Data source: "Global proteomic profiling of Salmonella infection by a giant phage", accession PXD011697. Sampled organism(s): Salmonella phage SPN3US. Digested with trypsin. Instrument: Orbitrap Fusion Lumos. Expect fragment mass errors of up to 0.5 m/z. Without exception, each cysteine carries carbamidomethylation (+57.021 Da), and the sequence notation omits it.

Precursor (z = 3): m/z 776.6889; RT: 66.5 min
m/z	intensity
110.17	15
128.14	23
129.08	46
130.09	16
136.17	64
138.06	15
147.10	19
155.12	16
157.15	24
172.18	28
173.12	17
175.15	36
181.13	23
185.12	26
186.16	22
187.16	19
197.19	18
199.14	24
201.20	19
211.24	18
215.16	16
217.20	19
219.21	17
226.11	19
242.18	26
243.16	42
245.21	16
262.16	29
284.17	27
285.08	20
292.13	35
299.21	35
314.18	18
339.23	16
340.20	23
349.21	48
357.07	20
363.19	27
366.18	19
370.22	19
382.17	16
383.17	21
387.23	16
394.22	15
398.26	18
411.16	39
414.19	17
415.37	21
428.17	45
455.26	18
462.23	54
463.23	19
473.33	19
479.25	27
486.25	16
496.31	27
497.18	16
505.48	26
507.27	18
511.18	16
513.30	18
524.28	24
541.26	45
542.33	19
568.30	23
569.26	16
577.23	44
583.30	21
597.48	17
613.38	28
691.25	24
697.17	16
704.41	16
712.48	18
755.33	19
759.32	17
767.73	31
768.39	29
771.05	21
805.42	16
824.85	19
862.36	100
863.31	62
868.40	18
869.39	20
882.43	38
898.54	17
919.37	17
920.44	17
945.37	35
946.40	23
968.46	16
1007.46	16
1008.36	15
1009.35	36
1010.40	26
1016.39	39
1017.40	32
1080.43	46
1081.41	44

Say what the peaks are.
175.15: y1+ +R, 262.16: y2+ +S, 349.21: y3+ +S, 462.23: y4+ +L, 577.23: y5+ +D, 691.25: y6+ +N, 805.42: y7+ +N, 862.36: y8+ +G, 1009.35: y9+ +M(ox), 1080.43: y10+ +A, 597.48: y11++ +I, 243.16: b3+ +NGA, 357.07: b4+ +N, 428.17: b5+ +A, 541.26: b6+ +I, 704.41: b7+ +Y, 919.37: b10+ +SGA, 568.30: b12++ +SE, 226.11: b3-NH3+, 411.16: b5-NH3+, 524.28: b6-NH3+, 513.30: a6+, 136.17: immonium Y, 463.23: y4+ 13C, 542.33: b6+ 13C, 863.31: y8+ 13C, 1010.40: y9+ 13C

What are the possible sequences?
NGANAIYSGASEIAM(ox)GNNDLSSR
Confidence in the match: 0.99
Other possibilities: none found

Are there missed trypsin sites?
No, none.

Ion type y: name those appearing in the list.
y1, y2, y3, y4, y5, y6, y7, y8, y9, y10 and y11.